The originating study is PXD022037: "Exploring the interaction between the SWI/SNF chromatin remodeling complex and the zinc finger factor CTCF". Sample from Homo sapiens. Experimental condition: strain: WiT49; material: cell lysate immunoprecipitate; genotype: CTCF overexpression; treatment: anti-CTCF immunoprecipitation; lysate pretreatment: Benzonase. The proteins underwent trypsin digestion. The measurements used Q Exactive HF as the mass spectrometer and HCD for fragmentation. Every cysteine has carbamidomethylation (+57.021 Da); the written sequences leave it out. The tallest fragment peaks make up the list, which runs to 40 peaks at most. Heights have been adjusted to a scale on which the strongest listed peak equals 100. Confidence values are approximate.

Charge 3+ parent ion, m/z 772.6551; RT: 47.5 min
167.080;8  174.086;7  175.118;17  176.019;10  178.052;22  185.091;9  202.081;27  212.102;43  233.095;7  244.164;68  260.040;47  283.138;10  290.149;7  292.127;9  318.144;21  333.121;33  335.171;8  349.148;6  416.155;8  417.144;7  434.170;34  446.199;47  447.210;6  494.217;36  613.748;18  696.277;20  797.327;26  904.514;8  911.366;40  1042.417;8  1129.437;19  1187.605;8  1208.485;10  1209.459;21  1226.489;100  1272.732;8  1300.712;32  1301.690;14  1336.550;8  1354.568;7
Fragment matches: y1 +R (175.118) | y4 +MMG (494.217) | y6 +SD (696.277) | y7 +T (797.327) | y8 +N (911.366) | y10 +SM (1129.437) | y11 +P (1226.489) | y11^2+ (613.748) | b2 +NS (202.081) | b3 +M (333.121) | b4 +T (434.170) | y11-H2O (1208.485) | y11-NH3 (1209.459) | b4-H2O (416.155) | b4-NH3 (417.144) | a2 (174.086) | PS-H2O internal (167.080) | PS internal (185.091) | PN internal (212.102) | MT internal (233.095) | YQ internal (292.127) | PGY internal (318.144) | GYQ internal (349.148) | PGYQ internal (446.199)
Suggested sequence: NSMTPNPGYQPSMNTSDMMGR (prob. 99%)
Molecular formula: C92H146N28O34S4; Precursor error: -0.2 ppm; Share of listed intensity explained: 68%; Backbone bonds with an ion: 10 of 20; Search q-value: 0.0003; From protein: AT-rich interactive domain-containing protein 1A (ARID1A, O14497); Location: 1203-1223; Species: Homo sapiens; Stretches of unproven order: N1-S2, P5-Q10, S12-M13, S16-D17, M18-G20